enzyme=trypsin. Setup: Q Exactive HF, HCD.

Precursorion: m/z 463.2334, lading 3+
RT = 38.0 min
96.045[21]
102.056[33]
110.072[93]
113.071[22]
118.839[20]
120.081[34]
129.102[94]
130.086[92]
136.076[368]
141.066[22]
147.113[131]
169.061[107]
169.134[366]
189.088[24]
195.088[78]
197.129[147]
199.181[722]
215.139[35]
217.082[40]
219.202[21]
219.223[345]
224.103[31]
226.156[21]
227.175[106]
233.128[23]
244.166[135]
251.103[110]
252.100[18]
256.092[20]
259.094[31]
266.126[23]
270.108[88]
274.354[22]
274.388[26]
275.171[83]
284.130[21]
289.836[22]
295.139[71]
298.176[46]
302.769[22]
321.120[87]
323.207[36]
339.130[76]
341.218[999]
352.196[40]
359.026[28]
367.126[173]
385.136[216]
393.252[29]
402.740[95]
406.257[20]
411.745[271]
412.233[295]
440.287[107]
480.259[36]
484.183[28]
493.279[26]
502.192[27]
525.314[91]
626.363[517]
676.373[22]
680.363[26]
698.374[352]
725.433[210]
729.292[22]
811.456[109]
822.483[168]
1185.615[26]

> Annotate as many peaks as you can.
m/z 147.113: y_1 +K
m/z 275.171: y_3 +GA
m/z 412.233: y_4 +H
m/z 525.314: y_5 +I
m/z 626.363: y_6 +T
m/z 725.433: y_7 +V
m/z 822.483: y_8 +P
m/z 411.745: y_8(2+)
m/z 493.279: y_9(2+) +Y
m/z 129.102: y_1-18
m/z 130.086: y_1-17
m/z 402.740: y_8-18(2+)
m/z 169.061: b_2-18
m/z 270.108: b_3-18
m/z 385.136: b_4-18
m/z 102.056: a_1
m/z 266.126: HGA internal
m/z 298.176: PVT internal
m/z 352.196: TIH internal
m/z 110.072: immonium H
m/z 136.076: immonium Y

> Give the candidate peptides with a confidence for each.
EGTDYPVTIHGAK, 0.99